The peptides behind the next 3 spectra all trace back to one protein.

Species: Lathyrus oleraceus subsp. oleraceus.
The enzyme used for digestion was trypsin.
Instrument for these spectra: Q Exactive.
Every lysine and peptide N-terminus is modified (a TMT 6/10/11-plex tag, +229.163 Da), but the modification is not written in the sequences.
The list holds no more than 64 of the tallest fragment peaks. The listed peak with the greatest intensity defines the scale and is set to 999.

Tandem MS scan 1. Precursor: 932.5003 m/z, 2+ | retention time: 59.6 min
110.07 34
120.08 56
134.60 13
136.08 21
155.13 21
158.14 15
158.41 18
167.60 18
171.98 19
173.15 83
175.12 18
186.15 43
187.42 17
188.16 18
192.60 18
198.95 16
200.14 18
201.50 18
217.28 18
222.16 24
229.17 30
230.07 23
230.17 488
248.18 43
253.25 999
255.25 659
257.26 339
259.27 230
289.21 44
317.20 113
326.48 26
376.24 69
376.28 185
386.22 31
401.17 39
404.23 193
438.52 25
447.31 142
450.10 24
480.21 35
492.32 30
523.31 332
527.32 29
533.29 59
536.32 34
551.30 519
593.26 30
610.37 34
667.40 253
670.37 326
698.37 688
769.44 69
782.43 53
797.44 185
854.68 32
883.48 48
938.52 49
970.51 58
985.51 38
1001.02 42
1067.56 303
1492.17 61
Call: SSFFVPSTDGYAK
Assignment confidence: 99%
Peak labels: 376.28 y1 +K, 447.31 y2 +A, 610.37 y3 +Y, 667.40 y4 +G, 782.43 y5 +D, 883.48 y6 +T, 970.51 y7 +S, 1067.56 y8 +P, 317.20 b1 +S, 404.23 b2 +S, 551.30 b3 +F, 698.37 b4 +F, 797.44 b5 +V, 386.22 b2-H2O, 533.29 b3-H2O, 289.21 a1, 376.24 a2, 523.31 a3, 670.37 a4, 769.44 a5, 401.17 int(PSTD), 120.08 immonium F, 136.08 immonium Y, 230.17 tag ion

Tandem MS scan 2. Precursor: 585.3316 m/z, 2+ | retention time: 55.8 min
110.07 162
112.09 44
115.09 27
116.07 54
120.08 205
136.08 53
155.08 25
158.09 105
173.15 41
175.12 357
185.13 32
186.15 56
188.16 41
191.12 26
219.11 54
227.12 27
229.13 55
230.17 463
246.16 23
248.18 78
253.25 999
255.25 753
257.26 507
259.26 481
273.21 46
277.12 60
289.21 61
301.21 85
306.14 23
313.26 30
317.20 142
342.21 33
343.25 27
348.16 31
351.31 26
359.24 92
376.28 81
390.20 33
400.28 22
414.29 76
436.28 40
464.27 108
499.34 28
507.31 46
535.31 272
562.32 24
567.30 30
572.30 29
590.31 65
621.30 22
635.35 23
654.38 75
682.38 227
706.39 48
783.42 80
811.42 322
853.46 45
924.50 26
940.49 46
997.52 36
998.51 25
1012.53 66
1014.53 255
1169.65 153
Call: SFAFELAR
Assignment confidence: 99%
Peak labels: 175.12 y1 +R, 246.16 y2 +A, 359.24 y3 +L, 635.35 y5 +FE, 706.39 y6 +A, 853.46 y7 +F, 317.20 b1 +S, 464.27 b2 +F, 535.31 b3 +A, 682.38 b4 +F, 811.42 b5 +E, 924.50 b6 +L, 158.09 y1-NH3, 229.13 y2-NH3, 342.21 y3-NH3, 289.21 a1, 436.28 a2, 507.31 a3, 654.38 a4, 783.42 a5, 1169.65 precursor, 348.16 int(AFE), 390.20 int(FEL), 112.09 immonium R-NH3, 120.08 immonium F, 230.17 tag ion

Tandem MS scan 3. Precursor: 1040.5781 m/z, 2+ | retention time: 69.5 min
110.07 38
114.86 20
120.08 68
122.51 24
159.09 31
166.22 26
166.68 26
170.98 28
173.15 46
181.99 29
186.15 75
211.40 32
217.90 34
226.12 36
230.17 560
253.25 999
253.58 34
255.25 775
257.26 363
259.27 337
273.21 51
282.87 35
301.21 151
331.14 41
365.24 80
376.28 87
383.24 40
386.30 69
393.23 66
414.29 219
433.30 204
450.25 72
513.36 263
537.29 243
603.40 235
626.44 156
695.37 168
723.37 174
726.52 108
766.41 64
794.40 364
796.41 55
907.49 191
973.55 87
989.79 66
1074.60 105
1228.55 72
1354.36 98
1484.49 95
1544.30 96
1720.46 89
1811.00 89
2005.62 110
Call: YGSWALVTGPTDGIGK
Assignment confidence: 99%
Peak labels: 376.28 y1 +K, 433.30 y2 +G, 603.40 y4 +GI, 973.55 y8, 1074.60 y9 +T, 393.23 b1 +Y, 450.25 b2 +G, 537.29 b3 +S, 723.37 b4 +W, 794.40 b5 +A, 907.49 b6 +L, 365.24 a1, 695.37 a4, 766.41 a5, 331.14 int(GSW), 159.09 immonium W, 230.17 tag ion

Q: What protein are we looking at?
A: Very-long-chain 3-oxoacyl-CoA reductase 1 (KIW84_052811, A0A9D4WR45, Pisum sativum).

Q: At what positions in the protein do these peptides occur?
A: YGSWALVTGPTDGIGK (52-67), SFAFELAR (68-75), SSFFVPSTDGYAK (251-263).

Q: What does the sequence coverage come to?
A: 37 out of 320 residues (12%).